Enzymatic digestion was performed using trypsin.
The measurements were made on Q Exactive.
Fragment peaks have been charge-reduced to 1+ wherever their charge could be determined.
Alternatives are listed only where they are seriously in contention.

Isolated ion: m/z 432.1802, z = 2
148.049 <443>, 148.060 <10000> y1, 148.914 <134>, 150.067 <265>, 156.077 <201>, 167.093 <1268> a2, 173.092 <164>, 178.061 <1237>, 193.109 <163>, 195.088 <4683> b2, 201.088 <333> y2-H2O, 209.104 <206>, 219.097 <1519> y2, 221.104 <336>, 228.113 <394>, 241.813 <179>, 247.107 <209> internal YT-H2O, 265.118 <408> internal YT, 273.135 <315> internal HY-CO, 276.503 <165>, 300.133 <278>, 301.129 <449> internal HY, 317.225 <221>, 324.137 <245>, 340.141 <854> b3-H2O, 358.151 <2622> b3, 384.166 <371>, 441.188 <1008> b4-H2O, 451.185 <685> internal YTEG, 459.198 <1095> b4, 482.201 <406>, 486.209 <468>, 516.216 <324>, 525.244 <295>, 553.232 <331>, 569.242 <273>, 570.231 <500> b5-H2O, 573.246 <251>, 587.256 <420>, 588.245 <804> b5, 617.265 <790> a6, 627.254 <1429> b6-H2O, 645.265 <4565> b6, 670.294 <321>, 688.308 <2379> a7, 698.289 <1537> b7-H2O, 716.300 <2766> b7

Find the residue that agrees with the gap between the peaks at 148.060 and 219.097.
The gap is 71.037, which matches alanine (A), residue mass 71.037.

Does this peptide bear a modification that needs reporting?
No, none.

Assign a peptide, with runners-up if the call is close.
GHYTEGAE, almost certain, 99%

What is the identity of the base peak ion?
m/z 148.060 = y1; the last residue (E), charge 1+.